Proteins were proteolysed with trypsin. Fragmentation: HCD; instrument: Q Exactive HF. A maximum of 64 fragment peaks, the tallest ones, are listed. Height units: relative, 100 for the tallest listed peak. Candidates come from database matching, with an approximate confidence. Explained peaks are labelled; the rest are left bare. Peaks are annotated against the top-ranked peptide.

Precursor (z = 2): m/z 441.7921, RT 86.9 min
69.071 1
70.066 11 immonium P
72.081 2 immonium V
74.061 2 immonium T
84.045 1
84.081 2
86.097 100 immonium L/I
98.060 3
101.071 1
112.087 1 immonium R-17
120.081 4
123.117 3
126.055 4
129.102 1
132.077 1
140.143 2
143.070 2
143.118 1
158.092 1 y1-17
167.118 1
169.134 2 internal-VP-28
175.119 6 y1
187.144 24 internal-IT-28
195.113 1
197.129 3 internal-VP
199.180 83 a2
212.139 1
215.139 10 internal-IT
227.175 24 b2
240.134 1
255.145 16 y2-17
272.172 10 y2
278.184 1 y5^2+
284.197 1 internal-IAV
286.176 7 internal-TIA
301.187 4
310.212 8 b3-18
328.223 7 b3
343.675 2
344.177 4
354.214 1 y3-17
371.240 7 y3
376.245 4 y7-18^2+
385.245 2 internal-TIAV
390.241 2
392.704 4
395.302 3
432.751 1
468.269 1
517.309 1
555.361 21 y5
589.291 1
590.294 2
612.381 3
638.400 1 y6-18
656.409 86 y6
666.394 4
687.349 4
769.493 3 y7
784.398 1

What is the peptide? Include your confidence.
LITIAVPR
Chance of being right: 99%

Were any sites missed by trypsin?
Missed sites: 0.

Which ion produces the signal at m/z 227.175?
At m/z 227.175: b2, corresponding to the first 2 residues (LI), charge 1+.